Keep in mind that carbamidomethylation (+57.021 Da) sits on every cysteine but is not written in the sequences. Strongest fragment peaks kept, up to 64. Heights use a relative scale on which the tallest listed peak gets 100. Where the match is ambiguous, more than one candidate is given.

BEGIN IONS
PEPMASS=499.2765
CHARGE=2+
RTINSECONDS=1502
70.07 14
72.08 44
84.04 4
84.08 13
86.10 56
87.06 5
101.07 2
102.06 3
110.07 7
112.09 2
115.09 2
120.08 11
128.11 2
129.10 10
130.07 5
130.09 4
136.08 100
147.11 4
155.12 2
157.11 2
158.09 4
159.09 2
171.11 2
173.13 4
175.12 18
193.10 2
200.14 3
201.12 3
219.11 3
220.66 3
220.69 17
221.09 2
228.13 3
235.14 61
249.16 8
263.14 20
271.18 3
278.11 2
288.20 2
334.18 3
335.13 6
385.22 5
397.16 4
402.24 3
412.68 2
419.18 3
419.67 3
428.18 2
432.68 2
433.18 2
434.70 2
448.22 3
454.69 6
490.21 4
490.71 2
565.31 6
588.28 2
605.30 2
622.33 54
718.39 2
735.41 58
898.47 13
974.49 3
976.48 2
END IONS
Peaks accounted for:
mz,ion
72.08,immonium V
86.10,immonium L/I
87.06,immonium N
112.09,immonium R-NH3
136.08,immonium Y
157.11,y1-H2O+
158.09,y1-NH3+
171.11,IG internal
175.12,y1+
193.10,GY-CO internal
200.14,NL-CO internal
221.09,GY internal
228.13,NL internal
235.14,a2+
263.14,b2+
271.18,y2-NH3+
278.11,YN internal
288.20,y2+
334.18,YIG internal
335.13,GYN internal
385.22,y3-NH3+
402.24,y3+
448.22,IGYN internal
565.31,y4+
605.30,y5-NH3+
622.33,y5+
718.39,y6-NH3+
735.41,y6+
898.47,y7+
Leading candidate: VYIGYNLR - 99%
Elemental formula: C47H72N12O12
Calculated mass: 996.5393 Da
Cleavages seen: 7 of 7
Taxon: Plasmodium falciparum

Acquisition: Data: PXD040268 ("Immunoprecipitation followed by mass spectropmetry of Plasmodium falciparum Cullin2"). The origin of the sample is Plasmodium falciparum 3D7. Conditions of this sample: material: asexual blood-stage parasites (saponin-isolated); genotype: PfCullin-2-cDDHA knock-in (HA-tagged); treatment: bait PfCullin-2-HA; extract: anti-HA immunoprecipitate. Proteolysis was carried out with trypsin. The fragmentation method was HCD, and the measurements were made on Q Exactive HF.